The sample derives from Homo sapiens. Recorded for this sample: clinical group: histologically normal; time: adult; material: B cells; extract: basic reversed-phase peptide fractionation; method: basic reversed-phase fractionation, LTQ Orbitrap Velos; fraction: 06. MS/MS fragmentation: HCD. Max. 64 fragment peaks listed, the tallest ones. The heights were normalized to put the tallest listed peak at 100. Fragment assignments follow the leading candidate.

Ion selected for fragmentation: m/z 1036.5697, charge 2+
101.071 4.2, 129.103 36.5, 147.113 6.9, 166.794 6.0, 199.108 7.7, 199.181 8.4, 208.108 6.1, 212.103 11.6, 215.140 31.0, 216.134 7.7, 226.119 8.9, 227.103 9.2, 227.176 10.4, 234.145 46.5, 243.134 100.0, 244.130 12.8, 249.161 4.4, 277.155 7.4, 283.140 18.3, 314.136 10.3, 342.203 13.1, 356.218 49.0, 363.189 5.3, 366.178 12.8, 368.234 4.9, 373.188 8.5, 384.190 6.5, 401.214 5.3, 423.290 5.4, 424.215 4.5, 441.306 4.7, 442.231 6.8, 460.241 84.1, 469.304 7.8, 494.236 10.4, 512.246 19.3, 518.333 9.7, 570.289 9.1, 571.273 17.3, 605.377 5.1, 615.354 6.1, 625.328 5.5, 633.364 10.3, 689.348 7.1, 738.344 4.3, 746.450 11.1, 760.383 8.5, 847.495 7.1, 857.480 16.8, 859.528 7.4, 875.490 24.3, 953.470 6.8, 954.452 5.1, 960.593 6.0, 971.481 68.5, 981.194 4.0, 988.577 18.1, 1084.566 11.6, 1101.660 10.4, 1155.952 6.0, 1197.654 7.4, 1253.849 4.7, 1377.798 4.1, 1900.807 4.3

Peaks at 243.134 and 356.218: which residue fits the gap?
Here the gap is 113.084, a match for leucine or isoleucine (L/I) with its residue mass of 113.084.

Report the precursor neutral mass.
2071.125 Da. Working: subtract the proton mass 1.00728 from the m/z, then multiply by 2.

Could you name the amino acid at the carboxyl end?
Lysine, i.e. K.

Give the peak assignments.
101.071: Imm-Q | 129.103: y1-H2O | 147.113: y1 | 199.108: internal PE-CO | 199.181: internal LL-CO | 212.103: internal PN | 215.140: a2 | 216.134: y2-H2O | 226.119: internal QP | 227.103: internal PE | 227.176: internal LL | 234.145: y2 | 243.134: b2 | 244.130: internal DK | 249.161: internal YL-CO | 277.155: internal YL | 283.140: internal PNA | 314.136: internal PES | 342.203: internal LLD | 356.218: b3 | 363.189: y3 | 384.190: internal PNAT | 441.306: a4 | 442.231: y4-H2O | 460.241: y4 | 469.304: b4 | 512.246: internal PNATQ | 518.333: internal KYLI | 570.289: y5-H2O | 571.273: y5-NH3 | 689.348: y6 | 760.383: y7 | 847.495: a7 | 857.480: b7-H2O | 875.490: b7 | 953.470: y9-H2O | 954.452: y9-NH3 | 971.481: y9 | 988.577: b8 | 1084.566: y10 | 1101.660: b9 | 1197.654: y11

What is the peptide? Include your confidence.
LELLDKYLIPNATQPESK
Reliability: very strong, 99%

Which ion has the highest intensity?
m/z 243.134 is identified as b2, representing the first 2 residues (LE), charge 1+.

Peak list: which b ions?
b2, b3, b4, b7, b8 and b9.

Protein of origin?
14-3-3 protein beta/alpha (YWHAB, P31946), residues 100 to 117.

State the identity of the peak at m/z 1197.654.
For m/z 1197.654, the assignment is y11: the last 11 residues (LIPNATQPESK), charge 1+.